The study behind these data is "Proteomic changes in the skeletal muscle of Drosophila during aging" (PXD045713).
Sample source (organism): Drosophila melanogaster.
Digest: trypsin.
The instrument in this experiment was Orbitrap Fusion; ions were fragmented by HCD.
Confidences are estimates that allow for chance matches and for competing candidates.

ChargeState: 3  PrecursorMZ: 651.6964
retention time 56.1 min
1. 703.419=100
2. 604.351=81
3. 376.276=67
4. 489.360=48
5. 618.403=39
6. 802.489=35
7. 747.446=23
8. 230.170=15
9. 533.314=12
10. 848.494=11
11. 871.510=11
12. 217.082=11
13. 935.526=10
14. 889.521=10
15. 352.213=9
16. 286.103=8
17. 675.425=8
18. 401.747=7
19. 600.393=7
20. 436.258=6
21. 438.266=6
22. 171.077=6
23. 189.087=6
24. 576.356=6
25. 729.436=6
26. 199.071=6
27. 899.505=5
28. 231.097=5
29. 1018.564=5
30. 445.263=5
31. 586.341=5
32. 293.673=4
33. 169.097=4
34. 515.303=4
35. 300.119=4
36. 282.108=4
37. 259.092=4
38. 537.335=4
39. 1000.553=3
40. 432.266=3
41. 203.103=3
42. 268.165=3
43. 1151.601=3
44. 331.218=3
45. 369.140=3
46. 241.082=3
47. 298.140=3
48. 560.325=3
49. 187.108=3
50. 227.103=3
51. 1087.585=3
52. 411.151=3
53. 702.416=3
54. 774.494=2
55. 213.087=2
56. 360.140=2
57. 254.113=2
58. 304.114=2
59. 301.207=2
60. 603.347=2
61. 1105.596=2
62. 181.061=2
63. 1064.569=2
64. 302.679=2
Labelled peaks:
376.28 → y1 +K(+229.16)
489.36 → y2 +L
618.40 → y3 +E
747.45 → y4 +E
848.49 → y5 +T
935.53 → y6 +S
1064.57 → y7 +E
1151.60 → y8 +S
331.22 → b1 +(+229.16)-T
432.27 → b2 +T
533.31 → b3 +T
604.35 → b4 +A
703.42 → b5 +V
802.49 → b6 +V
889.52 → b7 +S
1018.56 → b8 +E
1105.60 → b9 +S
600.39 → y3-18
729.44 → y4-18
515.30 → b3-18
586.34 → b4-18
871.51 → b7-18
1000.55 → b8-18
1087.59 → b9-18
576.36 → a4
675.43 → a5
774.49 → a6
169.10 → internal-VS-18
171.08 → internal-ST-18
187.11 → internal-VS
189.09 → internal-ST
199.07 → internal-SE-18
203.10 → internal-TT
213.09 → internal-TE-18
217.08 → internal-SE
231.10 → internal-TE
241.08 → internal-EE-18
259.09 → internal-EE
286.10 → internal-SES-18
304.11 → internal-SES
360.14 → internal-TEE
230.17 → intact tag
Top candidate: (+229.16)-TTTAVVSESTEELK(+229.16)
Confidence: confident, 99%
Close rivals: n/a
Modified residues: a TMT 6/10/11-plex tag on the N-terminus and a TMT 6/10/11-plex tag on K14
Formula: C78[13C]8H147N17[15N]2O31
Calculated mass: 1952.0719 Da
Matched intensity: 88%
Bond coverage: 13 of 13
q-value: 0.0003
From protein: Titin (sls, Q9I7U4)
Protein's organism: Drosophila melanogaster
Measured neutral mass: 1952.067 Da
Stretches of unproven order: none